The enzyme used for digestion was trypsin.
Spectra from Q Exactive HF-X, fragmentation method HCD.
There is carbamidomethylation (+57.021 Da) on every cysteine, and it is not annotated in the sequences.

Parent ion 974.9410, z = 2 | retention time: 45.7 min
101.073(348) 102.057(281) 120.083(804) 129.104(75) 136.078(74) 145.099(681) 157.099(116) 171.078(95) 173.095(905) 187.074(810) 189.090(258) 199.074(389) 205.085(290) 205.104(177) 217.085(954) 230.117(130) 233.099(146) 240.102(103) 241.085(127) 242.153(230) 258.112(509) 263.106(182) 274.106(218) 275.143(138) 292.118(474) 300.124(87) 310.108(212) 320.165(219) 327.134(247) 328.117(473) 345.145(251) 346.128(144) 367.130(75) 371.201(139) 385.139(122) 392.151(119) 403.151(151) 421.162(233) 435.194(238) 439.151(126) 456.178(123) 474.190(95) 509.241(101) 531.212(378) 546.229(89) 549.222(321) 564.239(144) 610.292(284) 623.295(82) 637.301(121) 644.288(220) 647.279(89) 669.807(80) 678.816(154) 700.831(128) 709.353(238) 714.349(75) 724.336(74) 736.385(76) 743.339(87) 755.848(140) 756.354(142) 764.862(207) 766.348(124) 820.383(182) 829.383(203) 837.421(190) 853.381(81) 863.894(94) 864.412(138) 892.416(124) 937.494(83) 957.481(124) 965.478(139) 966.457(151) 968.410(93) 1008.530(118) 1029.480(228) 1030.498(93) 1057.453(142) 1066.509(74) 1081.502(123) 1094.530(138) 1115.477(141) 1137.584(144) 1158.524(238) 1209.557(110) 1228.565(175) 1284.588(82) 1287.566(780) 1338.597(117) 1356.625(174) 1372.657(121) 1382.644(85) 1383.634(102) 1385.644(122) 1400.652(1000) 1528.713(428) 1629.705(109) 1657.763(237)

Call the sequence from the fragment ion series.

The precursor ion at m/z 974.9410 carries charge 2+, so its neutral mass is 1947.867 Da.

y ions read from the C-terminal end; the starting point is water plus a proton (19.018):
y? 205.085: +186.067 = a mass that would fit W, or A + D, or E + G
y? 292.118: +87.033 = S
y? 421.162: +129.044 = E
y? 549.222: +128.060 = Q
y? 1057.453: +508.231 = a gap of unknown composition
y? 1284.588: +227.135 = a mass that would fit A + R, or L/I + N, or Q + V
y? 1385.644: +101.056 = T
y? 1629.705: +244.061 = a mass that would fit D + E
Intact peptide (MH+) less the final y ion: 319.17 = a mass that would fit R + Y

b series, read from the N-terminus, starting from a proton (1.007):
b2 173.095: +172.088 = a mass that would fit A + T
b3 320.165: +147.070 = F
b4 435.194: +115.029 = D
b5 564.239: +129.045 = E
b? 892.416: +328.177 = a gap of unknown composition
b? 1029.480: +137.064 = H
b? 1158.524: +129.044 = E
b? 1287.566: +129.042 = E
b? 1400.652: +113.086 = L/I
b? 1528.713: +128.061 = Q
b? 1657.763: +129.050 = E
From the final b ion to the full peptide (MH+, water subtracted): 273.10 = a mass that would fit C(+57.02) + L/I, or S + W

That gives [gap 172.088]FDET[gap 227.135]HEELQES[gap 186.067]; these steps do not settle the rest. Any L could be I.

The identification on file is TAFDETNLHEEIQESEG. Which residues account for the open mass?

Gap 172.088 -> TA (172.085)
Gap 227.135 -> NL (227.127)
Gap 186.067 -> EG (186.064)
Peptide mass: 1947.833 Da (calculated).

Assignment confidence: 0.99
Fragment annotation: 101.073 = immonium Q | 102.057 = immonium E | 120.083 = immonium F | 145.099 = a2 | 173.095 = b2 | 187.074 = y2-18 | 189.090 = internal-ES-28 | 199.074 = internal-ES-18 | 205.085 = y2 | 217.085 = internal-ES | 230.117 = internal-QE-28 | 240.102 = internal-QE-18 | 242.153 = internal-IQ | 258.112 = internal-QE | 263.106 = internal-FD | 274.106 = y3-18 | 292.118 = y3 | 320.165 = b3 | 327.134 = internal-ETN-18 | 328.117 = internal-DET-18 | 345.145 = internal-ETN | 346.128 = internal-DET | 392.151 = internal-FDE | 403.151 = y4-18 | 421.162 = y4 | 435.194 = b4 | 474.190 = internal-QESE | 509.241 = internal-LHEE | 531.212 = y5-18 | 546.229 = b5-18 | 549.222 = y5 | 564.239 = b5 | 644.288 = b11^2 | 647.279 = b6-18 | 700.831 = b12^2 | 755.848 = b13-18^2 | 756.354 = b13-17^2 | 764.862 = b13^2 | 820.383 = b14-18^2 | 829.383 = b14^2 | 863.894 = b15-18^2 | 892.416 = b8 | 1029.480 = b9 | 1057.453 = y9 | 1158.524 = b10 | 1284.588 = y11 | 1287.566 = b11 | 1372.657 = a12 | 1382.644 = b12-18 | 1383.634 = b12-17 | 1385.644 = y12 | 1400.652 = b12 | 1528.713 = b13 | 1629.705 = y14 | 1657.763 = b14